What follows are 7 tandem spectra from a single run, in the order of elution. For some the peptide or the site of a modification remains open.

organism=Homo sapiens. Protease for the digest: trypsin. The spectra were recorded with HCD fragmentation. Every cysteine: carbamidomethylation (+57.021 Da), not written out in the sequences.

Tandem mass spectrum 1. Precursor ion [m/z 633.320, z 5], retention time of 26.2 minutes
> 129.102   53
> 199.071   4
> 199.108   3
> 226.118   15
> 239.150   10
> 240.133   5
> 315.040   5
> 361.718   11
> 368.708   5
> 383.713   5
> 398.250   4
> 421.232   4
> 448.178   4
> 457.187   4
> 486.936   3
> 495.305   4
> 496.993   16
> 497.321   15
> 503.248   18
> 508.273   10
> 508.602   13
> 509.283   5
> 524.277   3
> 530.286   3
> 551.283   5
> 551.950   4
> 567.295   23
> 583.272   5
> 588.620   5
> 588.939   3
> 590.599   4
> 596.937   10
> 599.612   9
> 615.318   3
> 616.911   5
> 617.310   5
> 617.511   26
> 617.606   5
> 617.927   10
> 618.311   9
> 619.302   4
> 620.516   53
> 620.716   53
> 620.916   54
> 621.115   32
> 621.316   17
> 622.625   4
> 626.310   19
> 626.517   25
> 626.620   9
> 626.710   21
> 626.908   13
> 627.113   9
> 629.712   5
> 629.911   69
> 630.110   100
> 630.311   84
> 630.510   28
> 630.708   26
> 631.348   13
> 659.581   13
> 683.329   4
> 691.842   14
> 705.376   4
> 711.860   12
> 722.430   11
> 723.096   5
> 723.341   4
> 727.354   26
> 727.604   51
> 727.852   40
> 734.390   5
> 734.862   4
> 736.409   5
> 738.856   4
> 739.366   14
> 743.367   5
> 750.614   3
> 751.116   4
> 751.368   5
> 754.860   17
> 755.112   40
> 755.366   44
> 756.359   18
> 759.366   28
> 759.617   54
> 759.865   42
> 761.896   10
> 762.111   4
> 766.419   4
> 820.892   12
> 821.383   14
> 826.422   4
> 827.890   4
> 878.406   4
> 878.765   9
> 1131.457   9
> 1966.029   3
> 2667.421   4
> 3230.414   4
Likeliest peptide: KQGSQPRGQQSAEEENFKKPTRSNM[Oxidation]QR
Assignment confidence: high
Monoisotopic mass: 3161.5385 Da | Explained intensity: 43% | Protein match: Mortality factor 4-like protein 2 (MORF4L2, Q15014)
Fragment ions: y8++ = 503.248, y9++ +K = 567.295, y10++ +K = 631.348, y10+++ = 421.232, y12++ +NF = 761.896, y12+++ = 508.273, y13++ +E = 826.422, y13+++ = 551.283, y22+++ = 878.765, b13++ = 691.842, b14++ +E = 756.359, b15++ +E = 820.892, b2-H2O+ = 239.150, b2-NH3+ = 240.133, b12-H2O++ = 618.311, b13-NH3++ = 683.329, precursor-CH4SO^5 = 620.516, precursor-H2O^5 = 629.712, precursor-NH3^5 = 629.911, y12+++ iso1 = 508.602, precursor-CH4SO^5 iso1 = 620.716, precursor-CH4SO^5 iso2 = 620.916, precursor-CH4SO^5 iso3 = 621.115, precursor-NH3^5 iso1 = 630.110, precursor-NH3^5 iso2 = 630.311, precursor-NH3^5 iso3 = 630.510

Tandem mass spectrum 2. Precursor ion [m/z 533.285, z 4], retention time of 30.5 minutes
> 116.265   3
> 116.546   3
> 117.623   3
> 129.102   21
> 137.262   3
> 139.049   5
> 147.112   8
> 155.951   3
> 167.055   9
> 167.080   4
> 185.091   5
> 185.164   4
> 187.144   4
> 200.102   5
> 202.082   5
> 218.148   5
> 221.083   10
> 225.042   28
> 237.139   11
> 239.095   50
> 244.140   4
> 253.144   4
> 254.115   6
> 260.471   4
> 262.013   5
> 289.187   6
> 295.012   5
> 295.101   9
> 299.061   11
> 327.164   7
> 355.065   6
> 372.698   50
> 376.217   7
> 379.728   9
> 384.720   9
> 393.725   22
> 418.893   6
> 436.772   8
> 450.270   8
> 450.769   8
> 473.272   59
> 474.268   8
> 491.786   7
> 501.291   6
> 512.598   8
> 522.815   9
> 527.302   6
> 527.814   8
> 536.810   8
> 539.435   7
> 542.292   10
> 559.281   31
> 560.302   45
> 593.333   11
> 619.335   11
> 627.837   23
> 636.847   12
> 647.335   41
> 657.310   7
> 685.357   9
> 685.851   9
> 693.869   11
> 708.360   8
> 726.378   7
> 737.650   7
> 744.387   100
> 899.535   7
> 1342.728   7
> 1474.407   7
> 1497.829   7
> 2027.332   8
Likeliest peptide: SRVTDKVLTANSNPSSPSAAK
Assignment confidence: very high
Monoisotopic mass: 2129.1077 Da | Explained intensity: 63% | Protein match: MRG/MORF4L-binding protein (MRGBP, Q9NV56)
Fragment ions: y1+ +K = 147.112, y2+ +A = 218.148, y3+ +A = 289.187, y4+ +S = 376.217, y5+ +P = 473.272, y5++ = 237.139, y6+ +S = 560.302, y7+ +S = 647.335, y8+ +P = 744.387, y8++ = 372.698, b2+ +SR = 244.140, b5+ +VTD = 559.281, b7++ +KV = 393.725, b8+ +L = 899.535, b8++ = 450.270, b11++ +TAN = 593.333, b12++ +S = 636.847, b13++ +N = 693.869, y1-H2O+ = 129.102, y6-H2O+ = 542.292, y8-H2O+ = 726.378, b7-H2O++ = 384.720, b9-H2O++ = 491.786, b10-H2O++ = 527.302, b12-H2O++ = 627.837, b13-NH3++ = 685.357, int. PS-H2O = 167.080, int. PS = 185.091, int. NS = 202.082, int. PSAA = 327.164, b8++ iso1 = 450.769

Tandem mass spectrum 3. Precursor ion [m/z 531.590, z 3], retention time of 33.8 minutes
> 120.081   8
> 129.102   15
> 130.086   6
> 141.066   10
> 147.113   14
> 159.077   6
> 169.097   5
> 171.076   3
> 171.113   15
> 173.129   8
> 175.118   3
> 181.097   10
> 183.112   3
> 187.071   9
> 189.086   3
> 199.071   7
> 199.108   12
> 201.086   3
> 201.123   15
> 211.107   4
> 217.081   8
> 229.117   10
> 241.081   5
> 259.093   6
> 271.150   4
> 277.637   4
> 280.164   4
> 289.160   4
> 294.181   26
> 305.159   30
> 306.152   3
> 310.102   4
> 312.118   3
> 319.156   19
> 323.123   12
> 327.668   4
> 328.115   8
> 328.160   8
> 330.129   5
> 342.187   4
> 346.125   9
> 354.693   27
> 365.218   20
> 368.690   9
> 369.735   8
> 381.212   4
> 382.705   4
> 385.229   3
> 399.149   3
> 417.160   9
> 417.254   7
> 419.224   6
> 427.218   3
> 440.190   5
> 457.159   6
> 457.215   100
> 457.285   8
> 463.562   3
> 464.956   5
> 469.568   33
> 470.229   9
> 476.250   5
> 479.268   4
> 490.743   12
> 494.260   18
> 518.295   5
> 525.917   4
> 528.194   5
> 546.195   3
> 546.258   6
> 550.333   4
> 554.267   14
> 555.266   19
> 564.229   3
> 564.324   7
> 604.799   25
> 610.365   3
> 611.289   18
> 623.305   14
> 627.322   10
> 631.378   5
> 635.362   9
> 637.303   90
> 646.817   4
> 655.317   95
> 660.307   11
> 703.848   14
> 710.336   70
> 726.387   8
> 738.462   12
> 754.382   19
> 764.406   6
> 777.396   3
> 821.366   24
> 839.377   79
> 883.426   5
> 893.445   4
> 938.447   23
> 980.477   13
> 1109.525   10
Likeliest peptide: [Carbamyl]-ARADPTVESEEAFK
Assignment confidence: very high
Monoisotopic mass: 1591.7478 Da | Explained intensity: 68% | Protein match: Mortality factor 4-like protein 2 (MORF4L2, Q15014)
Fragment ions: y1+ +K = 147.113, y2+ +F = 294.181, y3+ +A = 365.218, y3++ = 183.112, y4+ +E = 494.260, y5+ +E = 623.305, y6+ +S = 710.336, y7+ +E = 839.377, y8+ +V = 938.447, b2+ +[Carbamyl]-AR = 271.150, b3+ +A = 342.187, b4+ +D = 457.215, b5+ +P = 554.267, b5++ = 277.637, b6+ +T = 655.317, b6++ = 328.160, b7+ +V = 754.382, b8+ +E = 883.426, y1-H2O+ = 129.102, y1-NH3+ = 130.086, y4-H2O+ = 476.250, y7-H2O+ = 821.366, b4-NH3+ = 440.190, b6-H2O+ = 637.303, b6-H2O++ = 319.156, b7-H2O++ = 368.690, a6+ = 627.322, a7+ = 726.387, precursor-NH3+++ = 525.917, int. AD-CO = 159.077, int. PT-CO = 171.113, int. TV-CO = 173.129, int. PT-H2O = 181.097, int. AD = 187.071, int. ES-CO = 189.086, int. ES-H2O = 199.071, int. PT = 199.108, int. EA = 201.086, int. TV = 201.123, int. VE-H2O = 211.107, int. ES = 217.081, int. VE = 229.117, int. EE-H2O = 241.081, int. EE = 259.093, int. EEA-H2O = 312.118, int. ESE-H2O = 328.115, int. EEA = 330.129, int. ESE = 346.125, int. SEEA = 417.160, int. PTVE = 427.218, imm F = 120.081

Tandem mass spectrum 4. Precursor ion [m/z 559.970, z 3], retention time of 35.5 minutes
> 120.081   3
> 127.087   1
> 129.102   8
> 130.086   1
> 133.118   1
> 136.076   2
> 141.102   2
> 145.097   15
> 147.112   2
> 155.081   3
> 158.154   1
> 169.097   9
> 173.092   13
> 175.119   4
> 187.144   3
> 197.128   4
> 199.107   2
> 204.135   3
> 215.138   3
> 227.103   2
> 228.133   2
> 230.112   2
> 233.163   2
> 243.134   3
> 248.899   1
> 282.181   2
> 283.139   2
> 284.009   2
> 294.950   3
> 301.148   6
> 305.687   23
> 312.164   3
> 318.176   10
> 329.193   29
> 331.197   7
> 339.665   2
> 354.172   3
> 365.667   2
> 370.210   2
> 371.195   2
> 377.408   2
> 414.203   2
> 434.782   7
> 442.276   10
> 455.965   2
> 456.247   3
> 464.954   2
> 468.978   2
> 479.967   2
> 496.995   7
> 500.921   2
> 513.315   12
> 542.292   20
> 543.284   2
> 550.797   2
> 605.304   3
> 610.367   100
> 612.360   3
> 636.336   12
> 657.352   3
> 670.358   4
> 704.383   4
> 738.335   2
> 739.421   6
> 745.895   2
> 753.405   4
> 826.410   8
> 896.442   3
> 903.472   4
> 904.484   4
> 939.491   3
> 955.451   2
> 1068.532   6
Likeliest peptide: TAGPQQKN[Deamidated]LEPALPGR
Assignment confidence: low
Other contenders: TAGPQQ[Deamidated]KNLEPALPGR - very low; TAGPQ[Deamidated]QKNLEPALPGR - very low
Protein match: Mortality factor 4-like protein 2 (MORF4L2, Q15014)
Fragment ions under the best match: y1+ +R = 175.119, y3+ +PG = 329.193, y4+ +L = 442.276, y5+ +A = 513.315, y6+ +P = 610.367, y6++ = 305.687, y7++ +E = 370.210, y14++ = 753.405, b2+ +TA = 173.092, b3+ +G = 230.112, b8+ = 826.410, b9+ +L = 939.491, b10+ +E = 1068.532, y3-NH3+ = 312.164, b2-H2O+ = 155.081, a2+ = 145.097, int. PA-CO = 141.102, int. PA = 169.097, int. EP-CO = 199.107, int. LE-CO = 215.138, int. EP = 227.103, int. LE = 243.134, int. PAL = 282.181, int. GPQ = 283.139

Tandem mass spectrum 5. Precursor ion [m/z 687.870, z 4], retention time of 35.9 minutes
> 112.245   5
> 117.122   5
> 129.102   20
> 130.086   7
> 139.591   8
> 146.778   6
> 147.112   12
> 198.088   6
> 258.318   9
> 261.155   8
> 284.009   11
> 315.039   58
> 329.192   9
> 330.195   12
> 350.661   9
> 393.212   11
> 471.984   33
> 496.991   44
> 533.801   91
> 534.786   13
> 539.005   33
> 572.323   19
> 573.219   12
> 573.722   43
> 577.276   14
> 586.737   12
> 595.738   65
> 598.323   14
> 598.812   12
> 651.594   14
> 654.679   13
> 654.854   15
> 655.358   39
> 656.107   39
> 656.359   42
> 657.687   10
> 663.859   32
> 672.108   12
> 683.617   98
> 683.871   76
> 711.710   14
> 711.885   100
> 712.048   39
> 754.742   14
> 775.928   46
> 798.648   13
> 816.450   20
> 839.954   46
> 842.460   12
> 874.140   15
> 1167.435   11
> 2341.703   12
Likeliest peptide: GASSGKKTAGPQQKNLEPALPGRWGGR
Assignment confidence: high
Monoisotopic mass: 2747.4579 Da | Explained intensity: 45% | Protein match: Mortality factor 4-like protein 2 (MORF4L2, Q15014)
Fragment ions: y7++ = 393.212, y10++ +PAL = 533.801, y11++ +E = 598.323, y12++ +L = 654.854, y13++ +N = 711.885, y14++ +K = 775.928, y15++ +Q = 839.954, y20+++ = 711.710, y25+++ = 874.140, b14++ = 663.859, b20+++ = 655.358, b3-H2O+ = 198.088, precursor-NH3++++ = 683.617, precursor-NH3++++ iso1 = 683.871

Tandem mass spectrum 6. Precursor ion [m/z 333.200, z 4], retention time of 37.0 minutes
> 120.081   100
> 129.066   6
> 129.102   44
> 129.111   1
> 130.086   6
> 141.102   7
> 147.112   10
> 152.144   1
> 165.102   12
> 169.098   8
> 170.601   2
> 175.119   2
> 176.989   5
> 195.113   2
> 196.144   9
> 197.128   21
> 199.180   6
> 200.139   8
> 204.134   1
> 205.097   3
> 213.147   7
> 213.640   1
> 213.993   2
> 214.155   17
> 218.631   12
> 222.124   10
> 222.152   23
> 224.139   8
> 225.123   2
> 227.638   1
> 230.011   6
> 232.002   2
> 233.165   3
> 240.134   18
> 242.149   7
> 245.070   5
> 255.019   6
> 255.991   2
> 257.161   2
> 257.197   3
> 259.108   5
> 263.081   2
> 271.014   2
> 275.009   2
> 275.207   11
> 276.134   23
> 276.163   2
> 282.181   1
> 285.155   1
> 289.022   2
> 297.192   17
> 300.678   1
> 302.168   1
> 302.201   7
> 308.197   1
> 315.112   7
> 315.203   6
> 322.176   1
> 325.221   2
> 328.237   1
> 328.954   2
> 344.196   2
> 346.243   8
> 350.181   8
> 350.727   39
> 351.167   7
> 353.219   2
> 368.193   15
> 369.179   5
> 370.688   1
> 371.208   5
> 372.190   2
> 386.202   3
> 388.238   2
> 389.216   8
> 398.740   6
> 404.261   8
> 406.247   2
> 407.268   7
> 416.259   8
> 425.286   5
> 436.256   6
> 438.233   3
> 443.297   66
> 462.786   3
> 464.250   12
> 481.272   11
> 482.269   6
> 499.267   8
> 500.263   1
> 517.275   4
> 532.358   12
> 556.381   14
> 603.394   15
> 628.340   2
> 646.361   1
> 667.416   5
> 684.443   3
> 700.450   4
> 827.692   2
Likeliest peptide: QKQ[Deamidated]LFQLPAKK
Assignment confidence: moderate
Other contenders: Q[Deamidated]KQLFQLPAKK - very low
Protein match: Mortality factor 4-like protein 2 (MORF4L2, Q15014)
Fragment ions under the best match: y1+ +K = 147.112, y2+ +K = 275.207, y3+ +A = 346.243, y4+ +P = 443.297, y4++ = 222.152, y5+ +L = 556.381, y6+ +Q = 684.443, y7++ +F = 416.259, b2+ +QK = 257.161, b3+ +Q[Deamidated] = 386.202, b5+ +LF = 646.361, y1-H2O+ = 129.102, y1-NH3+ = 130.086, y2-H2O+ = 257.197, y3-H2O+ = 328.237, y4-H2O+ = 425.286, y4-NH3++ = 213.640, y6-NH3+ = 667.416, b2-NH3+ = 240.134, b2-H2O++ = 120.081, b3-H2O+ = 368.193, b3-NH3+ = 369.179, b4-H2O+ = 481.272, b5-H2O+ = 628.340, int. LPA = 282.181, int. PAK = 297.192, int. LFQ = 389.216

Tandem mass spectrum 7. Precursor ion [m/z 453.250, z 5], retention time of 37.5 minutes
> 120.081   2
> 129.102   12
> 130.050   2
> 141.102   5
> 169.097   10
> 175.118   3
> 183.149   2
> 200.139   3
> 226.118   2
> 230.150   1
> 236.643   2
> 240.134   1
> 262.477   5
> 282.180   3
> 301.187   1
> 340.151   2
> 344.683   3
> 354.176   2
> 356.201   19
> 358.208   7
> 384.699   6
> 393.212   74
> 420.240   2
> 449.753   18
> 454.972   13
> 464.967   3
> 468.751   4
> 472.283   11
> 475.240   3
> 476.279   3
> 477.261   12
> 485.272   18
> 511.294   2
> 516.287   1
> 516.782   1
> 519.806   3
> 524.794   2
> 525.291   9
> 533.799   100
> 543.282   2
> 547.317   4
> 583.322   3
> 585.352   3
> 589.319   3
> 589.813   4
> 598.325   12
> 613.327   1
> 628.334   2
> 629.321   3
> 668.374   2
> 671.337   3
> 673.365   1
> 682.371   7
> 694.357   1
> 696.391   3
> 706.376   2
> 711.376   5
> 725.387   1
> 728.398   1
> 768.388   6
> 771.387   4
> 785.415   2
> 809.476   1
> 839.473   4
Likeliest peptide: KTAGPQQKNLEPALPGRWGGR as its M+1 isotope
Assignment confidence: high
Monoisotopic mass: 2260.2189 Da | Explained intensity: 80% | Protein match: Mortality factor 4-like protein 2 (MORF4L2, Q15014)
Fragment ions: y1+ +R = 175.118, y4+ +WGG = 475.240, y6++ +GR = 344.683, y7+ +P = 785.415, y7++ = 393.212, y7+++ = 262.477, y8++ +L = 449.753, y9++ +A = 485.272, b2+ +KT = 230.150, b3+ +A = 301.187, b4+ +G = 358.208, b6+ +PQ = 583.322, b7+ +Q = 711.376, b8+ +K = 839.473, b8++ = 420.240, b9++ +N = 477.261, b10++ +L = 533.799, b10+++ = 356.201, b11++ +E = 598.325, b13++ +PA = 682.371, b15+++ +LP = 525.291, y6-NH3+ = 671.337, y7-NH3+ = 768.388, y7-NH3++ = 384.699, b7-NH3+ = 694.357, b9-NH3++ = 468.751, b10-H2O++ = 524.794, b11-H2O++ = 589.319, b11-NH3++ = 589.813, b13-H2O++ = 673.365, int. PA-CO = 141.102, int. PA = 169.097, int. PQ = 226.118, int. PAL = 282.180, int. PQQ = 354.176